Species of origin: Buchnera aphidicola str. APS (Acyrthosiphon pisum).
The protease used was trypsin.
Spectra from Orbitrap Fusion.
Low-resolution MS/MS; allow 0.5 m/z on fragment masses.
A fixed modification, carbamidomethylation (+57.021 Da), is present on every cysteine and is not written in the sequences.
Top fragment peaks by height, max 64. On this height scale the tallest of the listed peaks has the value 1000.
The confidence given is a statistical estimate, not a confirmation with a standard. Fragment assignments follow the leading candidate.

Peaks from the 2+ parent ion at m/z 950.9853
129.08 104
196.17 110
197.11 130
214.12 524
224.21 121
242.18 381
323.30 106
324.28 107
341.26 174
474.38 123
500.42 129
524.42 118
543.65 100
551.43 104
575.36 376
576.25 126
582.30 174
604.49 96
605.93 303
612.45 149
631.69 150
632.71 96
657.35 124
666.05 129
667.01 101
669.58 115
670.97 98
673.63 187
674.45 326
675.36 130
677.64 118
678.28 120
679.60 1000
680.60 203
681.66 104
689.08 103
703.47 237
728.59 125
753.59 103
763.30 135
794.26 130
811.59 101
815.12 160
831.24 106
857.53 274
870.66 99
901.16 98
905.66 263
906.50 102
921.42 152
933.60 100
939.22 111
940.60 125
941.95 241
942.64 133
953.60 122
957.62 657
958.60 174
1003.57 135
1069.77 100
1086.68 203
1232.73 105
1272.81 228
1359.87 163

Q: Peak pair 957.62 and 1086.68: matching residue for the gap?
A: The step is 129.06; glutamate (E) has residue mass 129.04 and matches it.

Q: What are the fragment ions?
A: {"129.08": "y(1)-H2O", "214.12": "a(2)", "224.21": "b(2)-H2O", "242.18": "b(2)", "323.30": "b(3)-H2O", "324.28": "b(3)-NH3", "341.26": "b(3)", "474.38": "y(4)", "524.42": "b(5)-H2O", "575.36": "y(5)", "576.25": "y(5) isotope", "612.45": "b(6)-NH3", "674.45": "y(6)", "675.36": "y(6) isotope", "940.60": "y(9)-NH3", "941.95": "parent-H2O²⁺", "957.62": "y(9)", "958.60": "y(9) isotope", "1086.68": "y(10)", "1272.81": "y(12)", "1359.87": "y(13)"}

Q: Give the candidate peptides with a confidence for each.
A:
- QIVSNSGEEPSVVTNNVK | secure, 99%

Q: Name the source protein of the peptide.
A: Chaperonin GroEL (groEL, P25750), residues 453 to 470.

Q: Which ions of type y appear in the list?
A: y4, y5, y6, y9, y10, y12 and y13.